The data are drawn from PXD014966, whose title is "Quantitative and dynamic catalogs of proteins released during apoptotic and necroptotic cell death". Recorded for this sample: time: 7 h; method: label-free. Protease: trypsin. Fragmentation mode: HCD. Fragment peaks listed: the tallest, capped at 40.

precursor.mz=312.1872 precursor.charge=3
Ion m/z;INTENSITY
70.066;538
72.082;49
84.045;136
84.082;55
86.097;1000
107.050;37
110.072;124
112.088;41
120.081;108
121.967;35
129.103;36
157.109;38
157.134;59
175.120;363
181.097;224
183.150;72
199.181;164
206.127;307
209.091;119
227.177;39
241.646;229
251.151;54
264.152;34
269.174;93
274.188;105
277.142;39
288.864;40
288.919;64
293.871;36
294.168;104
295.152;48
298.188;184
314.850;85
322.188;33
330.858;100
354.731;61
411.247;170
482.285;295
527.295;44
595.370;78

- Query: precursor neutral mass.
  Evaluating 3 × (m/z − 1.00728) gives 933.540 Da.

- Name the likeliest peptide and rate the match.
  EPLLAHVR
Confidence in the match: 99%

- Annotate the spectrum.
  86.10 is immonium L/I; 70.07 is immonium P; 175.12 is y1; 206.13 is y3^2; 482.29 is y4; 241.65 is y4^2; 298.19 is y5^2; 411.25 is y3; 199.18 is int(LL-CO); 84.05 is immonium E-H2O; 110.07 is immonium H; 209.09 is b2-H2O; 274.19 is y2; 269.17 is y7^3; 595.37 is y5; 354.73 is y6^2; 72.08 is immonium V; 112.09 is immonium R-NH3; 227.18 is int(LL); 157.11 is y1-H2O; 322.19 is int(LAH)